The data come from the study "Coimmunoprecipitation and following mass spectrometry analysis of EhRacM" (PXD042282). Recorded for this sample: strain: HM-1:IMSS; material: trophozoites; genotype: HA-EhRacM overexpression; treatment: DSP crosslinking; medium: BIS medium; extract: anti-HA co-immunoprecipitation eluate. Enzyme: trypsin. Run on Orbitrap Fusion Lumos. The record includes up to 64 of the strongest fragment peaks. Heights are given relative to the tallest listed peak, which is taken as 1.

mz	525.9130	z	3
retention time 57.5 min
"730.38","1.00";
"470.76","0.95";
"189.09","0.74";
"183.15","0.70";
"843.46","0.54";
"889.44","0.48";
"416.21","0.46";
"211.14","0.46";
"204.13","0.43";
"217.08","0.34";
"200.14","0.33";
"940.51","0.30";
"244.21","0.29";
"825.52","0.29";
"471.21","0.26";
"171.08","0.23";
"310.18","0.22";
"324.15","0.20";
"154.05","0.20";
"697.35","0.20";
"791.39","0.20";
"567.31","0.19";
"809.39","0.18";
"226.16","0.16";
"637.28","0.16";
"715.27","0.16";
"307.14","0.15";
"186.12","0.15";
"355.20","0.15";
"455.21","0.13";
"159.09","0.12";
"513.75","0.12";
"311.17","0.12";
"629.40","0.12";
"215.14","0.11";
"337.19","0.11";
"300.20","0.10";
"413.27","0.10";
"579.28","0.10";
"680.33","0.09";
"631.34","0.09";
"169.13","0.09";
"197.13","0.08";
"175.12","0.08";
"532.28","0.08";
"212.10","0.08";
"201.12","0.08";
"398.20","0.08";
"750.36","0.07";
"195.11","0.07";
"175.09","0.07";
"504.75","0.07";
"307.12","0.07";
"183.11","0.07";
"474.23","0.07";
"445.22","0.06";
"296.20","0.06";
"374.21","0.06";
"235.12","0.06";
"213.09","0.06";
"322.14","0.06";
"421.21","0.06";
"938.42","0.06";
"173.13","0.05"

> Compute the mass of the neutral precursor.
Take the m/z, subtract 1.00728, multiply what remains by 3, and you get 1574.717 Da.

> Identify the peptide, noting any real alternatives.
SEFWHPNVYPDGK (confidence 0.99)

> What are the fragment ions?
ion	m/z
immonium W	159.09
y2-H2O+	186.12
a2+	189.09
y2+	204.13
b2+	217.08
int. PNV	311.17
y4-H2O+	398.20
y4+	416.21
y8++	445.22
int. FWH	471.21
int. PNVY	474.23
y9-H2O++	504.75
y9++	513.75
y5+	579.28
y11++	680.33
y8+	889.44

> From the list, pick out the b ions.
b2.

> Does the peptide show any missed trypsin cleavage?
No missed cleavages.

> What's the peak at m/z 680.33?
It is y11++ at m/z 680.33: the last 11 residues (FWHPNVYPDGK), charge 2+.

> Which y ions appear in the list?
y2, y4, y5, y8, y9 and y11.